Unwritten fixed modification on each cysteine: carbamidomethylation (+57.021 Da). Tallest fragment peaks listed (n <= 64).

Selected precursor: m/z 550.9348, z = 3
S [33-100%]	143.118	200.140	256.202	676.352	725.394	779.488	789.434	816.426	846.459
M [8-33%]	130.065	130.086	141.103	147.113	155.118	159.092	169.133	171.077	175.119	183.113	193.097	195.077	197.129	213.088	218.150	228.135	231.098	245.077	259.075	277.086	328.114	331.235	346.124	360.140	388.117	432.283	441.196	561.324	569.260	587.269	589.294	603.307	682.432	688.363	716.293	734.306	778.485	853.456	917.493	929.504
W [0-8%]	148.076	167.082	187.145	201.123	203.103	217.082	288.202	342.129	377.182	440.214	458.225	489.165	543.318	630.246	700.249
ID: NLTEEM(ox)AGLDETIAK
Confidence in the match: very high, 99%
Modifications: oxidation on M6; Calculated monoisotopic mass: 1649.7818 Da; Mass error: +0.5 ppm; Explained intensity: 56%; Cleavages seen: 12 of 14; Precursor neutral mass: 1649.783 Da
Fragment matches:
676.352  y6+
846.459  y8+
200.140  a2+
789.434  y7+
917.493  y9+
218.150  y2+
228.135  b2+
561.324  y5+
346.124  int(DET)
245.077  int(DE)
587.269  b5+
716.293  b6-H2O+
432.283  y4+
569.260  b5-H2O+
147.113  y1+
441.196  b4-NH3+
360.140  int(TEE)
231.098  int(TE)
130.086  y1-NH3+
734.306  b6+
259.075  int(EM(ox)-H2O)
328.114  int(DET-H2O)
331.235  y3+
277.086  int(EM(ox))
213.088  int(TE-H2O)
543.318  y5-H2O+
203.103  int(TE-CO)
201.123  y2-NH3+
217.082  int(DE-CO)
342.129  int(TEE-H2O)
440.214  b4-H2O+
458.225  b4+

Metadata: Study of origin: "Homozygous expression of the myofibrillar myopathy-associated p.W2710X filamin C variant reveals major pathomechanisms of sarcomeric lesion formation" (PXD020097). Species sampled: Mus musculus. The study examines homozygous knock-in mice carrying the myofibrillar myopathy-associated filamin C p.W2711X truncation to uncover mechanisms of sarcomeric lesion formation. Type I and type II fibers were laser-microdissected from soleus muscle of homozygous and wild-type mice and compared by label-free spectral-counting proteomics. The sample: material: soleus muscle fiber sarcoplasm, laser-microdissected; extract: tryptic digest. The protease used was trypsin. Mass spectrometer: Q Exactive.